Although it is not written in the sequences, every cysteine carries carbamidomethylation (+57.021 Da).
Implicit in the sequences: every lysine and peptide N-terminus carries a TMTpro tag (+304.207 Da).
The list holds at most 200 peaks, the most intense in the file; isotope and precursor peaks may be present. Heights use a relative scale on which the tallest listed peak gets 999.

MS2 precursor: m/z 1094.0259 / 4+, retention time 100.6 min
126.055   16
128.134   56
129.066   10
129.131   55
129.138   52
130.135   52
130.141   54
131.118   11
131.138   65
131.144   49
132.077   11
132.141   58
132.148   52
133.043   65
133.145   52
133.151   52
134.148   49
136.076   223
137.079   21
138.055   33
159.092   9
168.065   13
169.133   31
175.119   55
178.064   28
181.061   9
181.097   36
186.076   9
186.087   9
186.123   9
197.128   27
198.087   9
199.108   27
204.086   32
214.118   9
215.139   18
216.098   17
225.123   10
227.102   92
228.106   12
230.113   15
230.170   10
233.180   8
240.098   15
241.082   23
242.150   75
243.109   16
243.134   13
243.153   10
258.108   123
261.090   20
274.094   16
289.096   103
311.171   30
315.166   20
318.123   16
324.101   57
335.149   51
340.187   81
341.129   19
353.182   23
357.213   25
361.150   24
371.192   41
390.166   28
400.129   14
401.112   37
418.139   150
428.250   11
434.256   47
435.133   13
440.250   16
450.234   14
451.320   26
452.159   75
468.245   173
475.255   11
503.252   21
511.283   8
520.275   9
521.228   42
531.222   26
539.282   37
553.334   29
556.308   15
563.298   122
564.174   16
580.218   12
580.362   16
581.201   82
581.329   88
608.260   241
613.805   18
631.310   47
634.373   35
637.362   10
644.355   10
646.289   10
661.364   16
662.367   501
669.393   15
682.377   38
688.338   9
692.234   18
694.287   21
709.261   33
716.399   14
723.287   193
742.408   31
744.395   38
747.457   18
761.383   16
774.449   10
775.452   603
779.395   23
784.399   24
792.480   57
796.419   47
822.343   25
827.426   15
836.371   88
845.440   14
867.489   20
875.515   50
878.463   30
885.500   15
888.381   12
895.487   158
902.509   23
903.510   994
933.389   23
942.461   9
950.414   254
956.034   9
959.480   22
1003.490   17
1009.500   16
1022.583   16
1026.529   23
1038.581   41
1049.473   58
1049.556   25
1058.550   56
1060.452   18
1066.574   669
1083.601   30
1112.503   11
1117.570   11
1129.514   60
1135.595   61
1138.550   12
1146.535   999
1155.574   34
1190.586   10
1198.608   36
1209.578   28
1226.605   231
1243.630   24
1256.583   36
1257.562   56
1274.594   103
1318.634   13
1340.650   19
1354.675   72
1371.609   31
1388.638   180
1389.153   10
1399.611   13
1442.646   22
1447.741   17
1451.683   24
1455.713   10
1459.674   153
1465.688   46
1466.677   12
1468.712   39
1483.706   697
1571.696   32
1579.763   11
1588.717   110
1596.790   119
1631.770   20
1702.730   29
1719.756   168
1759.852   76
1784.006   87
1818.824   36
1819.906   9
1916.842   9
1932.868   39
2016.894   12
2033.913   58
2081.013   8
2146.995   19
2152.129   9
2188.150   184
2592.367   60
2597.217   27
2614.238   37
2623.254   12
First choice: EEVLQYCQEIYPELQITNVMEANQPVNIDSWCR
P(correct): 0.99
PTMs: only the fixed ones
Molecular formula: C184[13C]7H295N47[15N]2O62S3
Theoretical neutral mass: 4372.0775 Da
Bond coverage: 28 of 32
Taxon: Rattus norvegicus
Order not fixed by the main ion series: Q8-E9, P12-Q15
Peak assignments:
- 128.134: tag reporter
- 129.131: tag reporter
- 129.138: tag reporter
- 130.135: tag reporter
- 130.141: tag reporter
- 131.138: tag reporter
- 131.144: tag reporter
- 132.141: tag reporter
- 132.148: tag reporter
- 133.043: imm. C(cam)
- 133.145: tag reporter
- 133.151: tag reporter
- 134.148: tag reporter
- 136.076: imm. Y
- 137.079: imm. Y 13C
- 159.092: imm. W
- 169.133: PV-28 internal
- 175.119: y(1)
- 186.087: AN internal
- 186.123: NV-28 internal
- 197.128: PV internal
- 198.087: TN-18 internal
- 199.108: PE-28 internal
- 214.118: NV internal
- 215.139: IT internal
- 216.098: TN internal
- 225.123: EI-18 internal
- 227.102: PE internal
- 228.106: PE internal 13C
- 230.113: QE-28 internal
- 240.098: QE-18 internal
- 242.150: LQ internal
- 243.109: NQ internal
- 243.134: EI internal
- 243.153: LQ internal 13C
- 258.108: QE internal
- 261.090: ME internal
- 289.096: CQ internal
- 311.171: PVN internal
- 315.166: TNV internal
- 318.123: y(2)-17
- 324.101: YC internal
- 335.149: y(2)
- 340.187: PEL internal
- 353.182: QEI-18 internal
- 371.192: QEI internal
- 390.166: YPE internal
- 400.129: CQE-18 internal
- 418.139: CQE internal
- 428.250: ITNV internal
- 434.256: b(1)
- 452.159: QYC internal
- 468.245: PELQ internal
- 503.252: EIYP internal
- 521.228: y(3)
- 531.222: CQEI internal
- 539.282: PVNID internal
- 563.298: b(2)
- 580.218: QYCQ internal
- 581.201: YCQE internal
- 581.329: PELQI internal
- 608.260: y(4)
- 634.373: a(3)
- 644.355: b(3)-18
- 662.367: b(3)
- 682.377: PELQIT internal
- 723.287: y(5)
- 747.457: a(4)
- 775.452: b(4)
- 836.371: y(6)
- 875.515: a(5)
- 885.500: b(5)-18
- 903.510: b(5)
- 933.389: y(7)-17
- 950.414: y(7)
- 1038.581: a(6)
- 1049.473: y(8)
- 1049.556: b(6)-17
- 1066.574: b(6)
- 1129.514: y(9)-17
- 1146.535: y(9)
- 1198.608: a(7)
- 1209.578: b(7)-17
- 1226.605: b(7)
- 1256.583: y(10)-18
- 1257.562: y(10)-17
- 1274.594: y(10)
- 1371.609: y(11)-17
- 1388.638: y(11)
- 1442.646: y(12)-17
- 1455.713: a(9)
- 1459.674: y(12)
- 1465.688: b(9)-18
- 1483.706: b(9)
- 1571.696: y(13)-17
- 1579.763: b(10)-17
- 1588.717: y(13)
- 1596.790: b(10)
- 1702.730: y(14)-17
- 1719.756: y(14)
- 1759.852: b(11)
- 1818.824: y(15)
- 1932.868: y(16)
- 2016.894: y(17)-17
- 2033.913: y(17)
- 2081.013: b(14)-18
- 2146.995: y(18)
- 2597.217: y(22)-17
- 2614.238: y(22)

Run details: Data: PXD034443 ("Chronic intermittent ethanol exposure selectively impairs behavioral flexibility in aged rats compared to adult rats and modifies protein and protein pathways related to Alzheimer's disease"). The sample analysed here came from Rattus norvegicus. Sample conditions: material: hippocampus; time: aged (70 weeks old at start); tmt mix: ethanol gavage and water gavage rats; fraction: 19. The peptides come from proteins digested with trypsin. The instrument used was Q Exactive HF.